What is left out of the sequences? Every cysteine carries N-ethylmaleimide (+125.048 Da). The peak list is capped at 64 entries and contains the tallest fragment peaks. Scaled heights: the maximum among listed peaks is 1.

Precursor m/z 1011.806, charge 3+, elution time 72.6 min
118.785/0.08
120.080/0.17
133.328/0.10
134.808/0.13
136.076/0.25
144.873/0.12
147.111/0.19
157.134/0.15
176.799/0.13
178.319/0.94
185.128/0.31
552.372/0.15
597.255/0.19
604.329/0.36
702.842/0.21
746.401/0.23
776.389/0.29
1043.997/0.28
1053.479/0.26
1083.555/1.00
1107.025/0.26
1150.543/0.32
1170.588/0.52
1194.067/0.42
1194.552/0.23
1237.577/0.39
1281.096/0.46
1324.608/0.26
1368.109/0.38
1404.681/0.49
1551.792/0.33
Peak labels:
147.111,y1 +K
1083.555,y10
1170.588,y11 +S
1404.681,y13 +SF
702.842,y13^2
776.389,y14^2 +F
1107.025,y21^2
1150.543,y22^2 +S
1194.067,y23^2 +S
1237.577,y24^2 +S
1281.096,y25^2 +S
1324.608,y26^2 +S
1368.109,y27^2 +S
185.128,b2 +LA
157.134,a2
120.080,imm. F
Best match: LANSSSSSSSDSTSAIFSFSPSNGPFHTVK (very likely, 90%)
Elemental formula: C130H197N35O49
Explained intensity: 61%
Bonds covered: 13 of 29

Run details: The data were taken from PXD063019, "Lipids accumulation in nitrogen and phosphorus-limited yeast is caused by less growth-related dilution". Species in the dataset: Yarrowia lipolytica and Rhodotorula toruloides. Conditions of this sample: strain: IFO0880; material: cells; method: label-free data-dependent acquisition, Orbitrap Fusion Lumos. Digested with trypsin. Fragmentation method: HCD.